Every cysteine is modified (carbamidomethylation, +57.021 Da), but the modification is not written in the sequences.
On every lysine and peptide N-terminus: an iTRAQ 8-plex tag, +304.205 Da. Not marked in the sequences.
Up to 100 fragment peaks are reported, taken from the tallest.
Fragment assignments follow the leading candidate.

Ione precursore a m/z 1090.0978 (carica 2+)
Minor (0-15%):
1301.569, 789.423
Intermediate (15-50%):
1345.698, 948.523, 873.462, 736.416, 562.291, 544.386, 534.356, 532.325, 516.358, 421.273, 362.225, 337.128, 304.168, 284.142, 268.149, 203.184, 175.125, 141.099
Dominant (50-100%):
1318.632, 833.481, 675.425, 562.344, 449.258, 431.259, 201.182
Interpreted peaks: 562.291 is y(5), 1318.632 is y(12), 362.225 is b(1) +G, 449.258 is b(2) +S, 562.344 is b(3) +L, 675.425 is b(4) +L, 1301.569 is y(12)-NH3, 431.259 is b(2)-H2O, 421.273 is a(2), 534.356 is a(3)
Possible peptides:
  GSLLWNQQDGTLSATQR | probable, 90%
Modified residues: only the fixed ones | Elemental formula: C86[13C]7H151N28[15N]O31 | Precursor error: +21.8 ppm | Protein: ER membrane protein complex subunit 10 (Emc10, Q6AYH6) | Organism: Rattus norvegicus | Neutral mass: 2178.181 Da | Stretches of unproven order: N6-L12, S13-R17

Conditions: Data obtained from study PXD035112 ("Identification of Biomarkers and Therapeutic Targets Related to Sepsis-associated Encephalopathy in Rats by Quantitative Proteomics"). Taxonomy: Rattus norvegicus. Sample details: strain: Sprague-Dawley; material: whole brain tissue; time: 24 h after surgery; mixed groups: cecal ligation and puncture sepsis and sham surgery. The sample was digested using trypsin. Acquisition instrument: TripleTOF 5600.